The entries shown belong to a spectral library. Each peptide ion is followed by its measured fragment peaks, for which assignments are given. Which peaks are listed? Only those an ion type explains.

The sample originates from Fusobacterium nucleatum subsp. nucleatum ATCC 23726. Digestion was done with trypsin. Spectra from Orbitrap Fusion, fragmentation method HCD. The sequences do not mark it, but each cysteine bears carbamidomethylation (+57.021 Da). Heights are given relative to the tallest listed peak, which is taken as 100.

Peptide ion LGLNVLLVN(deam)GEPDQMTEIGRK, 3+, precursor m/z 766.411
171.11 12 b(2)
185.16 12 int VL-28
186.12 16 int NV-28
187.07 5 int GE
199.18 18 int LL-28
213.09 10 int PD
213.16 14 int VL
214.12 16 int NV
227.18 23 int LL
228.13 18 int LN
272.12 5 int VN(deam)G
284.20 9 b(3)
285.16 21 int GLN
302.10 13 int N(deam)GE
326.24 9 int VLL
327.20 26 int LNV
341.15 17 int PDQ
360.24 18 y(3)
381.21 5 b(4)-17
384.22 19 int GLNV
398.24 15 b(4)
401.17 7 int VN(deam)GE
440.29 7 int LNVL
469.31 10 a(5)
473.32 17 y(4)
480.28 15 b(5)-17
497.31 17 b(5)
579.29 5 y(10)-17^2+
587.80 49 y(10)^2+
593.37 7 b(6)-17
602.36 13 y(5)
610.39 10 b(6)
680.83 12 y(12)^2+
703.41 31 y(6)
738.34 13 y(13)^2+
787.88 11 y(14)^2+
834.45 23 y(7)
844.42 8 y(15)^2+
900.96 5 y(16)^2+
945.48 11 y(8)-17
962.51 33 y(8)
1077.54 14 y(9)
1156.58 5 y(10)-18
1157.57 7 y(10)-17
1174.59 100 y(10)
1303.63 5 y(11)
1360.65 24 y(12)
1475.68 26 y(13)
1574.75 12 y(14)
Confidence in the match: 99%

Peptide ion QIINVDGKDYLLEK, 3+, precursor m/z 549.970
136.08 79 imm Y
147.11 94 y(1)
214.16 80 a(2)
224.14 62 b(2)-18
258.15 80 y(2)-18
276.16 54 y(2)
301.15 21 int DGK
337.22 29 b(3)-18
389.24 58 y(3)
392.18 40 int DYL
451.27 68 b(4)-18
483.27 48 y(8)^2+
502.32 32 y(4)
540.78 33 y(9)^2+
590.32 22 y(10)^2+
647.34 32 y(11)^2+
703.88 15 y(12)^2+
780.42 100 y(6)
965.53 51 y(8)
1080.56 70 y(9)
1179.63 18 y(10)
Confidence in the match: 99%